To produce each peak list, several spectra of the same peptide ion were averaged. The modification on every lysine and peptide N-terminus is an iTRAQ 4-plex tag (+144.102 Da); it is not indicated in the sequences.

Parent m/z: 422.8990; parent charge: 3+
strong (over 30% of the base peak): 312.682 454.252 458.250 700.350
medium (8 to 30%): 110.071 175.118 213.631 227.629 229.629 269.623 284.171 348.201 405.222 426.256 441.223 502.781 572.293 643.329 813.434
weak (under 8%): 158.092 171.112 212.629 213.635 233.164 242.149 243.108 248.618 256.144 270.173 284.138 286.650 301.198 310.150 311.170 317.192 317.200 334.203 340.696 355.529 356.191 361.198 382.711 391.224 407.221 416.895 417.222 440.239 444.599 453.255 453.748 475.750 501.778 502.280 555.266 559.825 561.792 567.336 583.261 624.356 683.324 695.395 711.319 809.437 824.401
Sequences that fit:
1. TAHLGANPWR (confidence 99%)
PTMs: only the fixed ones | Chemical formula: C54[13C]3H87N18[15N]O14 | Monoisotopic mass: 1265.6751 Da
Fragment ions: y6 at 700.350, y3 at 458.250, b3 at 454.252, b5++ at 312.682, b3++ at 227.629, y4 at 572.293, y5 at 643.329, b7++ at 405.222, a3 at 426.256, immonium H at 110.071, y1 at 175.118, y3++ at 229.629, y7 at 813.434, b6++ at 348.201, b4++ at 284.171, y3-NH3 at 441.223, prec-NH3+++ at 417.222, int LG at 171.112, b2 at 317.192, y2 at 361.198, y4-NH3 at 555.266, b7 at 809.437, y7++ at 407.221, y4++ at 286.650, b5 at 624.356, y6-NH3 at 683.324, b4 at 567.336, y3-H2O at 440.239, y8++ at 475.750, b8++ at 453.748, b6 at 695.395, prec-H2O+++ at 416.895, int PW at 284.138, y1-NH3 at 158.092, int GAN at 243.108, int PW-CO at 256.144, int LGAN at 356.191, int LGA at 242.149

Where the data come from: The material is from Plasmodium falciparum. Peptide fragmentation: HCD.